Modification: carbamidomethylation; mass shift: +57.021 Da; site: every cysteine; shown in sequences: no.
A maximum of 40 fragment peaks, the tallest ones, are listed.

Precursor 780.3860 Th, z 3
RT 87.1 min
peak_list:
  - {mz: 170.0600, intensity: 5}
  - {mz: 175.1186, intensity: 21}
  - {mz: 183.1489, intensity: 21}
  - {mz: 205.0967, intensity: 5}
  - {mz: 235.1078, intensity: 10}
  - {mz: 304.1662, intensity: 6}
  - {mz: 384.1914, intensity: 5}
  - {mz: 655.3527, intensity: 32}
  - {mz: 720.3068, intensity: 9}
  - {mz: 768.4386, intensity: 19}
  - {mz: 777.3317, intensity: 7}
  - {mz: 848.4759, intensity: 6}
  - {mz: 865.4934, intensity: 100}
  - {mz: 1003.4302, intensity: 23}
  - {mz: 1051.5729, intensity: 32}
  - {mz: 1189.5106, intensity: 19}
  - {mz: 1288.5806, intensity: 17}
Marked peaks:
175.1186	y1
655.3527	y5
768.4386	y6
865.4934	y7
1051.5729	y8
205.0967	b2
720.3068	b6
777.3317	b7
1003.4302	b9
1189.5106	b10
1288.5806	b11
848.4759	y7-NH3
235.1078	internal FS
Likeliest peptide: GFSYHQGPEWVWPIGYFLR, 99%
Formula: C116H151N27O26 | Mass error: +1.6 ppm | Intensity explained: 89% | Cleavages seen: 10 of 18 | Organism: Dreissena polymorpha | Neutral mass: 2338.136 Da | Stretches of unproven order: G1-F2, S3-Q6, P8-E9, G15-L18

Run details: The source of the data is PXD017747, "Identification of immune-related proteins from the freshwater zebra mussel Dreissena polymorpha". The biological material was derived from Dreissena polymorpha. Proteolysis was carried out with trypsin. Measured on Q Exactive HF.